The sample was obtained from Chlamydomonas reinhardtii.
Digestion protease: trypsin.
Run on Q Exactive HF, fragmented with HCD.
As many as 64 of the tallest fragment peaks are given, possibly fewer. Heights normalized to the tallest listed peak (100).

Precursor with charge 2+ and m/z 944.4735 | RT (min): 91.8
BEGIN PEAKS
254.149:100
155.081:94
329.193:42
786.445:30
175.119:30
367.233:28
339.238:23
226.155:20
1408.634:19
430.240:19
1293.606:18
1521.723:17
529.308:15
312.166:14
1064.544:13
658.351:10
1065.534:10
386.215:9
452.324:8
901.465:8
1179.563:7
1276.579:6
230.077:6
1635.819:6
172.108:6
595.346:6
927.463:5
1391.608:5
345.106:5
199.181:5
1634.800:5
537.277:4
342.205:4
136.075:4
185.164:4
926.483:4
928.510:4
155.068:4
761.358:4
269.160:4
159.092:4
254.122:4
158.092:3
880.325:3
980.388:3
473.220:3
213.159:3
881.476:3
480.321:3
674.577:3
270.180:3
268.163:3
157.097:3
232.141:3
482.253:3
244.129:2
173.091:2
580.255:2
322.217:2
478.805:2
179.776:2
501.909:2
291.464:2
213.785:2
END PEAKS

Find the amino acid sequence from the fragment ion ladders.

Converting the precursor at m/z 944.4735 (2+) to neutral mass gives 1886.932 Da.

Beginning at water plus a proton (19.018), read the y ions from the C-terminus:
y1 175.119: +156.101 = R
y2 232.141: +57.022 = G
y3 329.193: +97.052 = P
y4 430.240: +101.047 = T
y5 529.308: +99.068 = V
y6 658.351: +129.043 = E
y7 786.445: +128.094 = K
y8 901.465: +115.020 = D
y9 1064.544: +163.079 = Y
y10 1179.563: +115.019 = D
y11 1293.606: +114.043 = N
y12 1408.634: +115.028 = D
y13 1521.723: +113.089 = L/I
y14 1634.800: +113.077 = L/I
Between the last y ion and the whole peptide (MH+): 253.14 = a gap that may be P + R (this step gives no order)

The b ladder begins at 1.007 (a proton) and is read from the N-terminus:
b2 155.081: +154.074 = a gap that may be G + P (this step gives no order)
b3 254.149: +99.068 = V
b4 367.233: +113.084 = L/I
b5 480.321: +113.088 = L/I
b6 595.346: +115.025 = D

Reading, N- to C-terminus: [gap 154.074]VLLDNDYDKEVTPGR (unresolved stretches are given as masses). L is written for L/I.

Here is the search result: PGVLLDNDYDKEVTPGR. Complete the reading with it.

154.074 = PG (calculated 154.074)
Its calculated mass is 1886.937 Da, and the precursor gives 1886.932.

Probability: 0.99
Matched peaks: imm Y (136.075) | b2 (155.081) | GV internal (157.097) | y1-NH3 (158.092) | y1 (175.119) | VL-CO internal (185.164) | VL internal (213.159) | a3 (226.155) | DN internal (230.077) | y2 (232.141) | DK internal (244.129) | b3 (254.149) | GVL internal (270.180) | y3-NH3 (312.166) | y3 (329.193) | a4 (339.238) | LLD internal (342.205) | DND internal (345.106) | b4 (367.233) | y4 (430.240) | a5 (452.324) | b5 (480.321) | y5 (529.308) | b6 (595.346) | y6 (658.351) | y13^2 (761.358) | y7 (786.445) | y8 (901.465) | y9 (1064.544) | y10 (1179.563) | y11-NH3 (1276.579) | y11 (1293.606) | y12-NH3 (1391.608) | y12 (1408.634) | y13 (1521.723) | y14 (1634.800)